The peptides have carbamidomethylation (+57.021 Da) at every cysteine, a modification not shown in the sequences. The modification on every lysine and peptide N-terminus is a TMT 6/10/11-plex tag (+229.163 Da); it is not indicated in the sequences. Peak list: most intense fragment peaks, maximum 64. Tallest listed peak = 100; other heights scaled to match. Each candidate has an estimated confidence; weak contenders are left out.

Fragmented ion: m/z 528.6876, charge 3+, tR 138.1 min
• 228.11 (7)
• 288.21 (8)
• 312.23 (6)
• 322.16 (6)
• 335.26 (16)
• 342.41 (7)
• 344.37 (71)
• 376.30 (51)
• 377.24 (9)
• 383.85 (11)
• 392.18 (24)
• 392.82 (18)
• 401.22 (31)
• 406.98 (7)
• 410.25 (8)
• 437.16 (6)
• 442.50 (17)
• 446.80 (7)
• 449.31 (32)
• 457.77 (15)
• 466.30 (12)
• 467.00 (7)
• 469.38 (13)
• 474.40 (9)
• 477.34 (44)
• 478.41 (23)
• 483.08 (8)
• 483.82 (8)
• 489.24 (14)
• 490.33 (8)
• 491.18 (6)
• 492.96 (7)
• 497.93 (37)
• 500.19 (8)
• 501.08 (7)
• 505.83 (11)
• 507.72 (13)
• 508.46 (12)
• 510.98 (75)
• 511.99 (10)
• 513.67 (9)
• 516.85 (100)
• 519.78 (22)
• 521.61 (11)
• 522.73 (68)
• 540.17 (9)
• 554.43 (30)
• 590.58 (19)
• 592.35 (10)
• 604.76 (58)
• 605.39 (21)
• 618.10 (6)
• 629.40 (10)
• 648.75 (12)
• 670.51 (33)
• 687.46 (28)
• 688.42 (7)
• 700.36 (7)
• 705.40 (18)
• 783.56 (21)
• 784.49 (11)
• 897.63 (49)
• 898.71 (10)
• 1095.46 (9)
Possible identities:
1. LTLILNPLTK (prob. 99%)
Modifications: only the fixed ones
Monoisotopic mass: 1583.0428 Da
Precursor error: -1.1 ppm
Share of listed intensity explained: 50%
Backbone bonds with an ion: 6 of 9
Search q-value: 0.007
Protein match: NADH-ubiquinone oxidoreductase chain 4 (MT-ND4, P03905)
Protein positions: 246-255
Taxon: Homo sapiens
Order not fixed by the main ion series: L1-I4
Fragment assignments:
y4^2 344.37
y1 376.30
y1+i 377.24
b5^2 or y5-H2O^2 392.18
y5^2 401.22
b6^2 449.31
y6^2 457.77
y2 477.34
b7^2 497.93
p-H2O^3 522.73
b8^2 554.43
b9^2 604.76
b4 670.51
y4 687.46
y4+i 688.42
b5 783.56
b5+i 784.49
b6 897.63
b6+i 898.71

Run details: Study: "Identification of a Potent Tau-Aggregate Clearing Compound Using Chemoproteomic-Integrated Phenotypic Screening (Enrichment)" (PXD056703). Organism(s): Homo sapiens. Live SH-SY5Y cells treated with probe (5 µM) ± competitor (25 µM) 30 min; lysis, CuAAC click to biotin-azide, MeOH/CHCl3 precipitation, reduction/alkylation, streptavidin enrichment, on-bead trypsin digestion, TMT labelling, fractionation; Orbitrap Fusion Lumos. The sample: strain: SH-SY5Y; material: cell lysate; extract: streptavidin enrichment of probe-labelled proteins. The peptides come from proteins digested with trypsin. Acquired on Orbitrap Fusion Lumos with CID. Expect fragment mass errors of up to 0.5 m/z.